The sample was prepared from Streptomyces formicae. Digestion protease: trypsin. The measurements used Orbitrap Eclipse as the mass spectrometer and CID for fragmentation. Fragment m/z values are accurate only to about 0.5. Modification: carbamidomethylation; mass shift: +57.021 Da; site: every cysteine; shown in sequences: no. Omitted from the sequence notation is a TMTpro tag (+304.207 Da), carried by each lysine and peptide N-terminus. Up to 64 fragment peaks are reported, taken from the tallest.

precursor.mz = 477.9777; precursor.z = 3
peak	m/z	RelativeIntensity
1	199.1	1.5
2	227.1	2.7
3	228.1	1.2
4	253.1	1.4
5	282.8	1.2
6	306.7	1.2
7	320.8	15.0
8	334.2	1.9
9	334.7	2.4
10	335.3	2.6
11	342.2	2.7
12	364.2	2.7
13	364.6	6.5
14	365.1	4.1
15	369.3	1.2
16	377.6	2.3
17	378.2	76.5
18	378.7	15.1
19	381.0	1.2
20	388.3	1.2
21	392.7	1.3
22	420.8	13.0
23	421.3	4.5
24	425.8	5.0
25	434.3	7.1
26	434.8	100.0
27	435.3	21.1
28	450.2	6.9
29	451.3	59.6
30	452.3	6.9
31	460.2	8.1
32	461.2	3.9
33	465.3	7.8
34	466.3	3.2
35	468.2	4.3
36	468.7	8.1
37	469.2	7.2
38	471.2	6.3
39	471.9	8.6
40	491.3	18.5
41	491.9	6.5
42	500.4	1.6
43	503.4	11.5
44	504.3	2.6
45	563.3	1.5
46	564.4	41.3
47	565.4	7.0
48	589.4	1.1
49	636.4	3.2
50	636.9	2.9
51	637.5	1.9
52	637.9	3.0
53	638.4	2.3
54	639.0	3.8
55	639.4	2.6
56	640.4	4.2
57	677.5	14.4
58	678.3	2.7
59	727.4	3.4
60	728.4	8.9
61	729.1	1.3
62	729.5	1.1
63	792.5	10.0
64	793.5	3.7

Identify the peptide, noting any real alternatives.
#1 VVHDLIK [99%]

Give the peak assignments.
320.8 [b3++]; 378.2 [b4++]; 434.8 [b5++]; 451.3 [y1]; 452.3 [y1 13C]; 465.3 [y5++]; 471.9 [prec-H2O+++]; 491.3 [b6++]; 503.4 [b2]; 504.3 [b2 13C]; 564.4 [y2]; 565.4 [y2 13C]; 640.4 [b3]; 677.5 [y3]; 792.5 [y4]; 793.5 [y4 13C]

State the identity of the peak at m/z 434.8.
The m/z 434.8 peak is b5++, meaning the first 5 residues (VVHDL), charge 2+.

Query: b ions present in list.
b2, b3, b4, b5 and b6.